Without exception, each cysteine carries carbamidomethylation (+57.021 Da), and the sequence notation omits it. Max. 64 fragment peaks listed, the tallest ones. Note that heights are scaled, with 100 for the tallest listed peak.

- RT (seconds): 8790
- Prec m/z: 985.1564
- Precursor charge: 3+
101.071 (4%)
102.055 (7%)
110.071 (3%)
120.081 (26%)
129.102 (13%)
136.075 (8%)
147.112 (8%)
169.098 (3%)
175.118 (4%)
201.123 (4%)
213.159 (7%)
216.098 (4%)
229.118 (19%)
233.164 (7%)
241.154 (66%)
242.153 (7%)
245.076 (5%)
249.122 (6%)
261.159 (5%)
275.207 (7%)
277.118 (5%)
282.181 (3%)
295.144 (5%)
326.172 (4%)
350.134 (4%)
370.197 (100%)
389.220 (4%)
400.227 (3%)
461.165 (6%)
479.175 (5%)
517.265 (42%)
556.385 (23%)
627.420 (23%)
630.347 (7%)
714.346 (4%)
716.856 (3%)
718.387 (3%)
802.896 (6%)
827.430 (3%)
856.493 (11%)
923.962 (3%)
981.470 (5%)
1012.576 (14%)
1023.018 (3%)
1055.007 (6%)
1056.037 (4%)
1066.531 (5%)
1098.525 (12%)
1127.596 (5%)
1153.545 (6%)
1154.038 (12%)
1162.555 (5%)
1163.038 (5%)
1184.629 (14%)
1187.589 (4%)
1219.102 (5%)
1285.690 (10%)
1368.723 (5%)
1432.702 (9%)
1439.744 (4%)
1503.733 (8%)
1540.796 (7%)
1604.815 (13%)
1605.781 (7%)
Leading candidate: [+27.9949]-IVEFLQSFDEITAM[+15.9949]TGDGVNDAPALKK
Certainty: probable, 90%
From protein: Sarcoplasmic/endoplasmic reticulum calcium ATPase 2 (Atp2a2, O55143)
Location: 686-712
Protein's organism: Mus musculus
Measured neutral mass: 2952.447 Da
Stretches of unproven order: I1-V2, E10-I11, G18-V19, N20-D21, P23-L25
What each peak is: {"147.112": "y1", "275.207": "y2", "556.385": "y5", "627.420": "y6", "856.493": "y8", "1012.576": "y10", "1127.596": "y11", "1184.629": "y12", "1285.690": "y13", "1432.702": "y14", "716.856": "y14(2+)", "1503.733": "y15", "1604.815": "y16", "802.896": "y16(2+)", "923.962": "y18(2+)", "981.470": "y19(2+)", "1055.007": "y20(2+)", "1098.525": "y21(2+)", "1162.555": "y22(2+)", "1219.102": "y23(2+)", "241.154": "b2", "370.197": "b3", "517.265": "b4", "630.347": "b5", "129.102": "y1-H2O", "1439.744": "y15-CH4SO", "1540.796": "y16-CH4SO", "1023.018": "y20-CH4SO(2+)", "1066.531": "y21-CH4SO(2+)", "1153.545": "y22-H2O(2+)", "1154.038": "y22-NH3(2+)", "827.430": "b7-H2O", "213.159": "a2", "169.098": "internal AP", "201.123": "internal VE-CO", "216.098": "internal QS", "229.118": "internal VE", "233.164": "internal FL-CO", "245.076": "internal DE", "249.122": "internal EF-CO", "261.159": "internal FL", "277.118": "internal EF", "282.181": "internal PAL", "350.134": "internal SFD", "389.220": "internal FLQ", "479.175": "internal SFDE", "101.071": "imm(Q)", "102.055": "imm(E)", "120.081": "imm(F)"}

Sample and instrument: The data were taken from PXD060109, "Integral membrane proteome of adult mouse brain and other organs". Sampled organism(s): Mus musculus. The peptides result from digestion with trypsin.